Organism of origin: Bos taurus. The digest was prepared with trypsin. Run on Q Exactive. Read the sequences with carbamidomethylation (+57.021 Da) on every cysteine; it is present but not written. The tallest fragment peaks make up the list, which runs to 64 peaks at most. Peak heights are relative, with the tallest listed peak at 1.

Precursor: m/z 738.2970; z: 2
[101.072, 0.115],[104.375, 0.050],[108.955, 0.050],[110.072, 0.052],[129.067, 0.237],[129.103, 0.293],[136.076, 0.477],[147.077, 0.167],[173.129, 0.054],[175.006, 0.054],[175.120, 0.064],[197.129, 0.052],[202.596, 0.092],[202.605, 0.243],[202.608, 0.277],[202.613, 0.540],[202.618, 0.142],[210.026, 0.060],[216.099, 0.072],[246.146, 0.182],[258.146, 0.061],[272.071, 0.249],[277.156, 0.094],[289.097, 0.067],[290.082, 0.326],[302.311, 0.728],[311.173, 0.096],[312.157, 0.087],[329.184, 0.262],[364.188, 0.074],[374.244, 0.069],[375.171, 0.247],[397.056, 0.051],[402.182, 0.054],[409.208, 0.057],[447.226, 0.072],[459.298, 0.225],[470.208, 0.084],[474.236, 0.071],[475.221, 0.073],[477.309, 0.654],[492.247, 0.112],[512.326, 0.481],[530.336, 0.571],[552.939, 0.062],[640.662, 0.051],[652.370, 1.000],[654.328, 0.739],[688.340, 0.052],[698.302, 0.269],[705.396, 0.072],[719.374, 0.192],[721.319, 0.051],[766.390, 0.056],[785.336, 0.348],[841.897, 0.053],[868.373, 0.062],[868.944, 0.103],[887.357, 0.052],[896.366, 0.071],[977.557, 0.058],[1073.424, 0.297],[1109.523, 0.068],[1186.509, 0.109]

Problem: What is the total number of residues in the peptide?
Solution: 11 amino acid residues.

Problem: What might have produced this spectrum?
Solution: {"ECICQSPMCYK": 0.99}

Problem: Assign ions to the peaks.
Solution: Y immonium (136.08), y6+ (785.34), b2+ (290.08), y8+ (1073.42), y1-H2O+ (129.10), y5+ (698.30), b2-H2O+ (272.07), a3+ (375.17), Q immonium (101.07), y9+ (1186.51), y3+ (470.21), y7-NH3+ (896.37), ICQ internal (402.18)